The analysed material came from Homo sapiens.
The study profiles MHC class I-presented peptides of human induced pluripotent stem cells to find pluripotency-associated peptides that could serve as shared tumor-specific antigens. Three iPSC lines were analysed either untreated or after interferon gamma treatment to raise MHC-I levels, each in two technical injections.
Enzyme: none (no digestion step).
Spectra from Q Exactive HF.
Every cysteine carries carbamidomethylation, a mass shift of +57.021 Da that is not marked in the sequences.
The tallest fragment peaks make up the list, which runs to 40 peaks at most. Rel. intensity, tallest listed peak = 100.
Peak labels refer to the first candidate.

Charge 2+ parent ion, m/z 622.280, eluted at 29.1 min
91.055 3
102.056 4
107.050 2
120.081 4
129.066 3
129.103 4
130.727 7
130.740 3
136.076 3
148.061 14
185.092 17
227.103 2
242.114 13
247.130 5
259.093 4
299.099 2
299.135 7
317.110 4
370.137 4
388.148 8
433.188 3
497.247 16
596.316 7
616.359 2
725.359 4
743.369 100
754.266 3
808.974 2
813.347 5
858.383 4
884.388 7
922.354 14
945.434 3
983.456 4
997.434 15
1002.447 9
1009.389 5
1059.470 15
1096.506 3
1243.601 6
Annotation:
  148.061 y1 +E
  247.130 y2 +V
  743.369 y7
  945.434 y9 +SD
  1002.447 y10 +G
  1059.470 y11 +G
  185.092 b2 +[Acetyl]-AA
  242.114 b3 +G
  299.135 b4 +G
  997.434 b11
  1096.506 b12 +V
  725.359 y7-H2O
  129.066 int. AG
  317.110 int. GGSD
  497.247 int. PRAGD
  596.316 int. PRAGDV
  102.056 immonium E
Top candidate: [Acetyl]-AAGGSDPRAGDVE, 0.99
PTMs: acetylation on the N-terminus
Elemental formula: C49H78N16O22
Theoretical neutral mass: 1242.5477 Da
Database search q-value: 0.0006
Source protein: DNA-directed RNA polymerase II subunit RPB4 (POLR2D, O15514)
Measured neutral mass: 1242.545 Da